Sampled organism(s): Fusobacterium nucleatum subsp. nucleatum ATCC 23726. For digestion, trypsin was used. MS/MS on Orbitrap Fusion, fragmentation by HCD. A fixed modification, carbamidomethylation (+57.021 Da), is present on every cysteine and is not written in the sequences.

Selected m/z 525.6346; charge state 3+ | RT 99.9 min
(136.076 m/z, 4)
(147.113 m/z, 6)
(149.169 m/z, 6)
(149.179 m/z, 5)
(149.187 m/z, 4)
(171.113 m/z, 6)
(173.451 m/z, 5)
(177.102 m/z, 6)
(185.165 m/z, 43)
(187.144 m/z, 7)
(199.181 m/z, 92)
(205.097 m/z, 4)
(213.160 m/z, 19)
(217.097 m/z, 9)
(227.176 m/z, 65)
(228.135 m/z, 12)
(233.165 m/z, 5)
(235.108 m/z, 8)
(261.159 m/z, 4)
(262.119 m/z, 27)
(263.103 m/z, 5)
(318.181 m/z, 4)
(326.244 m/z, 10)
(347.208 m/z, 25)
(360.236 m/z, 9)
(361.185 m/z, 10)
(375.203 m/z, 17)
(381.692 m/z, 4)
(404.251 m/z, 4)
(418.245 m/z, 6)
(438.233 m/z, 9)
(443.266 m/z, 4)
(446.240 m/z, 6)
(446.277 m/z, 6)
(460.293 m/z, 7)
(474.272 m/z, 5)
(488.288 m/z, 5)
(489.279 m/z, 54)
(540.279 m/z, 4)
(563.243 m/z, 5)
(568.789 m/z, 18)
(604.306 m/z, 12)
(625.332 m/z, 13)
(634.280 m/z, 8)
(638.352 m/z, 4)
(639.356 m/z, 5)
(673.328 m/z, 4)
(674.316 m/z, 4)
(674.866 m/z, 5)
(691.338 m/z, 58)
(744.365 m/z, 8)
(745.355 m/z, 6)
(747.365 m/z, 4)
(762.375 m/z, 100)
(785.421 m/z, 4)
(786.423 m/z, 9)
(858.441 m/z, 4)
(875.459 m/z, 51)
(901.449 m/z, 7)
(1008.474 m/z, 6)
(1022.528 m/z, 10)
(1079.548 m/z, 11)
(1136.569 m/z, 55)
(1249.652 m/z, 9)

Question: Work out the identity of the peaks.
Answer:
147.113	y1+
171.113	internal LG
177.102	internal GF-CO
185.165	internal LV-CO
199.181	a2+
205.097	internal GF
213.160	internal LV
227.176	b2+
228.135	internal LGG
233.165	internal FL-CO
261.159	internal FL
262.119	internal GGF
318.181	internal GFL
326.244	b3+
360.236	y3+
375.203	internal LGGF
381.692	y7++
438.233	y8++
489.279	y4+
540.279	y10++
568.789	y11++
604.306	y5+
625.332	y12++
673.328	y6-H2O+
674.316	y6-NH3+
674.866	y13++
691.338	y6+
744.365	y7-H2O+
745.355	y7-NH3+
762.375	y7+
858.441	y8-NH3+
875.459	y8+
1022.528	y9+
1079.548	y10+
1136.569	y11+
1249.652	y12+

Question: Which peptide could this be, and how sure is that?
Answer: LLVLGGFLASDERGK
Est. probability: 0.99

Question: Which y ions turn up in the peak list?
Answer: y1, y3, y4, y5, y6, y7, y8, y9, y10, y11, y12 and y13.

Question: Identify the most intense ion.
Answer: m/z 762.375: y7+, the last 7 residues (ASDERGK), charge 1+.